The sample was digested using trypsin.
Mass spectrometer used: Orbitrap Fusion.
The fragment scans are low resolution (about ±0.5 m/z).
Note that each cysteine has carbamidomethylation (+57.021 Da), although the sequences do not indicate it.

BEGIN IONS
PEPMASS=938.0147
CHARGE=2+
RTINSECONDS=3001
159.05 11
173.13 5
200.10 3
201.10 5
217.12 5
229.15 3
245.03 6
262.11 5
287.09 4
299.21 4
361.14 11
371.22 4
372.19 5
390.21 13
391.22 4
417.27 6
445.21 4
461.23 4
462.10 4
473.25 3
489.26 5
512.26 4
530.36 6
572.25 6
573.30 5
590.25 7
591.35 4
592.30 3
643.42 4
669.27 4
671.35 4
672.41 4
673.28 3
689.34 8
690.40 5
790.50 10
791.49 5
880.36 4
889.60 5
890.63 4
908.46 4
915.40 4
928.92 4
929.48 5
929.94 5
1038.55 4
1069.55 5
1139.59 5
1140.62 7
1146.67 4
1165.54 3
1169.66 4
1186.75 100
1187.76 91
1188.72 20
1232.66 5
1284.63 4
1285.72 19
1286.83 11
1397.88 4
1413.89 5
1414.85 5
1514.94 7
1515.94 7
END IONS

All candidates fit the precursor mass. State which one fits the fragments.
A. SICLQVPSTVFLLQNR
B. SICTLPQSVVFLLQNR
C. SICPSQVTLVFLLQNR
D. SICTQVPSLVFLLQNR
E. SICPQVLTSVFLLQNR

D = SICTQVPSLVFLLQNR.

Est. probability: 0.99
Peak identities:
y3 417.27
y4 530.36
y5 643.42
y6 790.50
y7 889.60
y10 1186.75
y11 1285.72
y12 1413.89
y13 1514.94
b2 201.10
b3 361.14
b4 462.10
b5 590.25
b6 689.34
b11 1232.66
y4-H2O 512.26
y10-NH3 1169.66
b4-NH3 445.21
b5-H2O 572.25
b6-H2O 671.35
a2 173.13
b6+i 690.40
y6+i 791.49
y10+i 1187.76
y11+i 1286.83
y12+i 1414.85
y13+i 1515.94